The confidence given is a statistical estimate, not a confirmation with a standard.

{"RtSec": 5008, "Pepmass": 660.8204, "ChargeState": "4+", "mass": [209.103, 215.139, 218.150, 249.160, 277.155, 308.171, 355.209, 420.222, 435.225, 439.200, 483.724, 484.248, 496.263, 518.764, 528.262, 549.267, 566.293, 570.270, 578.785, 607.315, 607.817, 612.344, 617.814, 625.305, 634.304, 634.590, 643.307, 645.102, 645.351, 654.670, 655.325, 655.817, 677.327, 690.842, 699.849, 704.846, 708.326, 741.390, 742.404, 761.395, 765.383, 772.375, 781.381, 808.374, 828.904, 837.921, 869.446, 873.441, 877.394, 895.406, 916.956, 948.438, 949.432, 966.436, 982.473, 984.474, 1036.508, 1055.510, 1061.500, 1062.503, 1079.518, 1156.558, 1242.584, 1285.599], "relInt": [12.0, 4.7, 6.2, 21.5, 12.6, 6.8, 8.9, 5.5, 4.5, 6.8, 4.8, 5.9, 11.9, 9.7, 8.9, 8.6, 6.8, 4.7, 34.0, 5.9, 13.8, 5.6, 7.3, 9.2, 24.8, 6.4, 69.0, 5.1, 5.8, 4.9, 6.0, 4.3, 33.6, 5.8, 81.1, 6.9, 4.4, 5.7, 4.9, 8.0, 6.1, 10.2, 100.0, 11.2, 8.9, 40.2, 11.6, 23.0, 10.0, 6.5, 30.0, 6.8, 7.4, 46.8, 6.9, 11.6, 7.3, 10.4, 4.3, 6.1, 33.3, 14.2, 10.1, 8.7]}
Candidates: {"KAGYEQMSALYLETADQEKEHAK": "99%"}
Mass error: -0.5 ppm | Residues whose order the peaks leave open: K1-Y4, A22-K23
Annotated peaks: 781.381 (y13++), 699.849 (y12++), 643.307 (y11++), 966.436 (b9), 837.921 (y14++), 578.785 (y10++), 677.327 (b6), 1079.518 (b10), 916.956 (y16++), 634.304 (y11-H2O++), 873.441 (y15++), 249.160 (int(LY-CO)), 1156.558 (y10), 277.155 (int(LY)), 209.103 (int(HA)), 984.474 (y8), 869.446 (y7), 808.374 (b7), 1055.510 (y9), 772.375 (y13-H2O++), 1242.584 (b11), 877.394 (b8-H2O), 528.262 (y9++), 828.904 (b15++), 355.209 (y3), 1285.599 (y11), 549.267 (b5), 982.473 (y17++), 948.438 (b9-H2O), 439.200 (b8-H2O++), 895.406 (b8), 218.150 (y2), 1062.503 (b10-NH3), 655.325 (y17+++), 484.248 (y4), 690.842 (y12-H2O++), 741.390 (y6), 612.344 (y5), 420.222 (b4), 483.724 (b9++), 570.270 (y10-NH3++), 435.225 (y7++), 1061.500 (b10-H2O)

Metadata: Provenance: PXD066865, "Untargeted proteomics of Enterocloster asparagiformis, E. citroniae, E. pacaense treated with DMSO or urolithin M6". Conditions of this sample: material: cell lysate; treatment: vehicle (DMSO); time: 4 h. Digested with trypsin. Mass spectrometer: Orbitrap Fusion.